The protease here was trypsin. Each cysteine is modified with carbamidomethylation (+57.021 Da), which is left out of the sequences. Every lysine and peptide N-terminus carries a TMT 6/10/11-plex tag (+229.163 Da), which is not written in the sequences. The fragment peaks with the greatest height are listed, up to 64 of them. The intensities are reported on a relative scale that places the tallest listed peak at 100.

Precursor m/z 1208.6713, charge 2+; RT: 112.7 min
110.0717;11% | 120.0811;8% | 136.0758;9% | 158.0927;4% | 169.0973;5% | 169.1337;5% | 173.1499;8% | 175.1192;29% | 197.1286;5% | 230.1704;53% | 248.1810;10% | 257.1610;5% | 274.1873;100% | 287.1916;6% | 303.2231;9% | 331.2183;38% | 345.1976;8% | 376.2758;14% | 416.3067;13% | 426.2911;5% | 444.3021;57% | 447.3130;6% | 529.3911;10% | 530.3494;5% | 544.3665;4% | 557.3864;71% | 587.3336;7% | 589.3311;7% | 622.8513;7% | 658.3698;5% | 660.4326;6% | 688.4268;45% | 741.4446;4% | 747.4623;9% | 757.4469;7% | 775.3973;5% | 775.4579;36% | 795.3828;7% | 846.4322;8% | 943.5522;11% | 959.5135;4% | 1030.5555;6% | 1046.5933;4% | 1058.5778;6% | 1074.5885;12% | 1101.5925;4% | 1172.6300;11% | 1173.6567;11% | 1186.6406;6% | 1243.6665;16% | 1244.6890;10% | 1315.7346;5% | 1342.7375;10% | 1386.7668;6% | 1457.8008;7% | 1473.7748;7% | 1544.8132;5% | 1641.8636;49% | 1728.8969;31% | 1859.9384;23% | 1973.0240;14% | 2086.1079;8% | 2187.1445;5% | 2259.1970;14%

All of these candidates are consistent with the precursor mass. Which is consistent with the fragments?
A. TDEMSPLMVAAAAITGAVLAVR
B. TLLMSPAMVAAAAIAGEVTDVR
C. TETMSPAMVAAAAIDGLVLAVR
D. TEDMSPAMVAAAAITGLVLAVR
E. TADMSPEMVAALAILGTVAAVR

B = TLLMSPAMVAAAAIAGEVTDVR. Matches among the b and y ions: 6 for A, 30 for B, 6 for C, 6 for D and 4 for E.

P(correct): 0.90
Peak annotations: y1 +R = 175.1192, y2 +V = 274.1873, y5 +VTD = 589.3311, y7 +GE = 775.3973, y8 +A = 846.4322, y9 +I = 959.5135, y10 +A = 1030.5555, y11 +A = 1101.5925, y12 +A = 1172.6300, y13 +A = 1243.6665, y14 +V = 1342.7375, y15 +M = 1473.7748, y16 +A = 1544.8132, y17 +P = 1641.8636, y18 +S = 1728.8969, y19 +M = 1859.9384, y20 +L = 1973.0240, y21 +L = 2086.1079, b1 +T = 331.2183, b2 +L = 444.3021, b3 +L = 557.3864, b4 +M = 688.4268, b5 +S = 775.4579, b7 +PA = 943.5522, b8 +M = 1074.5885, b9 +V = 1173.6567, b10 +A = 1244.6890, b11 +A = 1315.7346, b12 +A = 1386.7668, b13 +A = 1457.8008, y1-17 = 158.0927, y2-17 = 257.1610, b2-18 = 426.2911, b5-18 = 757.4469, a1 = 303.2231, a2 = 416.3067, a3 = 529.3911, a4 = 660.4326, a5 = 747.4623, a8 = 1046.5933, int(PA) = 169.0973, intact tag = 230.1704